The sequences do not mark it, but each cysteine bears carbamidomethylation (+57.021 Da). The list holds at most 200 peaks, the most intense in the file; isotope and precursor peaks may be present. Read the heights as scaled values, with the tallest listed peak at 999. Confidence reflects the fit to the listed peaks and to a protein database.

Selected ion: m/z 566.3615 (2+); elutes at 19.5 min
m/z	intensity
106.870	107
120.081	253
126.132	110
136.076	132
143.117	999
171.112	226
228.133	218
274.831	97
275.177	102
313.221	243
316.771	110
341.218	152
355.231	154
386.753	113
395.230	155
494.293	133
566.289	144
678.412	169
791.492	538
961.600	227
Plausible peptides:
  AVGIIAIVFTK: 99%
Mods: none
Elemental formula: C55H94N12O13
Share of listed intensity explained: 79%
Bonds covered: 6 of 10
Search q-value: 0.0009
Protein: DOCK family protein (docB, Q55BQ8)
Position in protein: 1420-1430
Organism: Dictyostelium discoideum
Measured neutral mass: 1130.708 Da
Residues the ladder does not order: A1-V2, A6-I7, F9-K11
Fragment matches: imm F (120.081), a2 (143.117), b2 (171.112), b3 (228.133), a4 (313.221), b4 (341.218), internal GIIA (355.231), y3 (395.230), y4 (494.293), y6 (678.412), y7 (791.492), y9 (961.600)

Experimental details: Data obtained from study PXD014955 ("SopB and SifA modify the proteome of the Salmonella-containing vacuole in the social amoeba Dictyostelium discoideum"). Species in the dataset: Dictyostelium discoideum and Salmonella enterica subsp. enterica serovar Typhimurium str. 14028S. Sample details: fraction: gel slice 2. Proteins were proteolysed with trypsin. The peptide ions were fragmented by HCD; the mass spectrometer was Q Exactive.